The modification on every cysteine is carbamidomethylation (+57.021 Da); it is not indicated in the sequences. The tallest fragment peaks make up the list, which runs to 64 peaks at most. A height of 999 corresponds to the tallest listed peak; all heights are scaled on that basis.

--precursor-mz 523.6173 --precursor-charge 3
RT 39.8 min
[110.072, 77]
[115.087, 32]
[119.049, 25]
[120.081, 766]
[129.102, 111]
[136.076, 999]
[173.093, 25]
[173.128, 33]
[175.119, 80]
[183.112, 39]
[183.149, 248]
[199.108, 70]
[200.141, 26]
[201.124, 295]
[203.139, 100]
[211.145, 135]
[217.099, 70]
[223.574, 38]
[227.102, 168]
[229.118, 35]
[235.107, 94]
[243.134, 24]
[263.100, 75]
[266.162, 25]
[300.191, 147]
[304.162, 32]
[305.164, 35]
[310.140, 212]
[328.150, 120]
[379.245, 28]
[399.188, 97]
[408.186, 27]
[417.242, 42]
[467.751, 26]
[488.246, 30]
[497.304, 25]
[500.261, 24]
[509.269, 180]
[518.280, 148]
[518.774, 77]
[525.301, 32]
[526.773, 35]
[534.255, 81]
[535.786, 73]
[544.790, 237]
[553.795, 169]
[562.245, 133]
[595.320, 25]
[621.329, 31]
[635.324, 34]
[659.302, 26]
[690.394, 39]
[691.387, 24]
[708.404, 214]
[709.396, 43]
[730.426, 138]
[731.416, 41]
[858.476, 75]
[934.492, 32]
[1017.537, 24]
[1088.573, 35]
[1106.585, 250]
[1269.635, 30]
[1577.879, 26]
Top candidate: KHLESLPETAYPLA
ID confidence: 99%
Mods: none | Precursor error: +3.5 ppm | Intensity explained: 66% | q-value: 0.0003 | Protein match: Zinc finger CHCC-type domain-containing protein (BJF96_g1803, A0A2J8DWP6) | Protein positions: 155-168 | Organism: Verticillium dahliae | Measured neutral mass: 1567.830 Da | Residues whose order the peaks leave open: K1-H2, E4-S5, P7-E8, L13-A14
Identified fragments:
[110.072, 77] Imm-H
[115.087, 32] unknown
[119.049, 25] unknown
[120.081, 766] unknown
[129.102, 111] unknown
[136.076, 999] Imm-Y
[173.093, 25] int TA
[173.128, 33] int SL-CO
[175.119, 80] unknown
[183.112, 39] int SL-H2O
[183.149, 248] int LP-CO
[199.108, 70] int PE-CO
[200.141, 26] unknown
[201.124, 295] int SL
[203.139, 100] y2
[211.145, 135] int LP
[217.099, 70] unknown
[223.574, 38] unknown
[227.102, 168] int PE
[229.118, 35] unknown
[235.107, 94] int AY
[243.134, 24] int LE
[263.100, 75] unknown
[266.162, 25] b2
[300.191, 147] y3
[304.162, 32] unknown
[305.164, 35] unknown
[310.140, 212] int PET-H2O
[328.150, 120] int PET
[379.245, 28] b3
[399.188, 97] int PETA
[408.186, 27] unknown
[417.242, 42] unknown
[467.751, 26] b8++
[488.246, 30] unknown
[497.304, 25] unknown
[500.261, 24] unknown
[509.269, 180] b9-H2O++
[518.280, 148] b9++
[518.774, 77] unknown
[525.301, 32] unknown
[526.773, 35] unknown
[534.255, 81] unknown
[535.786, 73] unknown
[544.790, 237] b10-H2O++
[553.795, 169] b10++
[562.245, 133] unknown
[595.320, 25] b5
[621.329, 31] unknown
[635.324, 34] b11++
[659.302, 26] int PETAYP
[690.394, 39] b6-H2O
[691.387, 24] unknown
[708.404, 214] b6
[709.396, 43] unknown
[730.426, 138] unknown
[731.416, 41] unknown
[858.476, 75] unknown
[934.492, 32] b8
[1017.537, 24] b9-H2O
[1088.573, 35] b10-H2O
[1106.585, 250] b10
[1269.635, 30] b11
[1577.879, 26] unknown

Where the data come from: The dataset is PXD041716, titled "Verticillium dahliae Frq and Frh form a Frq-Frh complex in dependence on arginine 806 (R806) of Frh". The sample originates from Verticillium dahliae JR2. Digestion protease: trypsin. Fragmentation by HCD; spectra measured on Q Exactive HF.